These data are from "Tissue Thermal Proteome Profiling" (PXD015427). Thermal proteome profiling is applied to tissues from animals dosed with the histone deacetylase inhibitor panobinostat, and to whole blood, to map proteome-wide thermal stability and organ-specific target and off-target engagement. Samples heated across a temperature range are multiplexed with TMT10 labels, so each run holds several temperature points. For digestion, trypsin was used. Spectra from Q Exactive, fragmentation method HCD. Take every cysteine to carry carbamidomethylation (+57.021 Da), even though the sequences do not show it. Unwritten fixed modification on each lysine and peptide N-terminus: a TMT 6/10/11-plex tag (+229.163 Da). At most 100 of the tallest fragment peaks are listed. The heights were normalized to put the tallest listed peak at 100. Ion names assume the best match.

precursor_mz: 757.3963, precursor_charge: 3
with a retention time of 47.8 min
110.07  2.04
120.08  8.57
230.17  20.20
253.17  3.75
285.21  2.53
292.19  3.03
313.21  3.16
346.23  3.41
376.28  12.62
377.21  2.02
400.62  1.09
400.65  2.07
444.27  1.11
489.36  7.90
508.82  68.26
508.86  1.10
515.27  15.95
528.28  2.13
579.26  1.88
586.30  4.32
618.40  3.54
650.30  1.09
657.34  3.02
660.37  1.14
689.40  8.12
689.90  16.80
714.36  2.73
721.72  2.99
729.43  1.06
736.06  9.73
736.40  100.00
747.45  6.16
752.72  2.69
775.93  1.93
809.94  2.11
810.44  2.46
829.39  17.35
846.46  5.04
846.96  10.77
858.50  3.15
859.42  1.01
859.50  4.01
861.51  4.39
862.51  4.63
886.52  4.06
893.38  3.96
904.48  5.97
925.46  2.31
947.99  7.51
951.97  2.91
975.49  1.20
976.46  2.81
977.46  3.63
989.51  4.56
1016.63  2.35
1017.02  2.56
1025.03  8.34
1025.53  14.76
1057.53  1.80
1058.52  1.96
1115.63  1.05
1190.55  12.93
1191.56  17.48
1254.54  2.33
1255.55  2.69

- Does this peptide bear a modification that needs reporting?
  Yes, specifically oxidation on M1.

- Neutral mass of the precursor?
  Taking the proton mass 1.00728 off the m/z and then multiplying by 3 gives 2269.167 Da.

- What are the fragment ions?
  376.28 → y1 +K
489.36 → y2 +I
618.40 → y3 +E
747.45 → y4 +E
1016.63 → y6 +IR
508.82 → y6 2+
689.40 → y9 2+ +FVD
846.46 → y13 2+
377.21 → b1 +M[+15.9949]
579.26 → b3 +SD
650.30 → b4 +A
893.38 → b7 +AGD
1254.54 → b10 +FVD
729.43 → y4-H2O
886.52 → y5-NH3
515.27 → b3-CH4SO
586.30 → b4-CH4SO
657.34 → b5-CH4SO
714.36 → b6-CH4SO
829.39 → b7-CH4SO
976.46 → b8-CH4SO
1190.55 → b10-CH4SO
736.06 → parent-CH4SO 3+
528.28 → IREE internal
120.08 → imm(F)
230.17 → whole tag
1191.56 → b10-CH4SO 13C
1255.55 → b10 13C

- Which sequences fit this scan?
  M[+15.9949]SDAAGDFVDIREEIK (prob. 99%)

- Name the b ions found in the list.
  b1, b3, b4, b7 and b10.

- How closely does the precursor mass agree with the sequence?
  Using the theoretical m/z of 757.3961, one obtains an error of +0.2 ppm.

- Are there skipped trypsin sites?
  1, C-terminal to R12.

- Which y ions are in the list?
  y1, y2, y3, y4, y6, y9 and y13.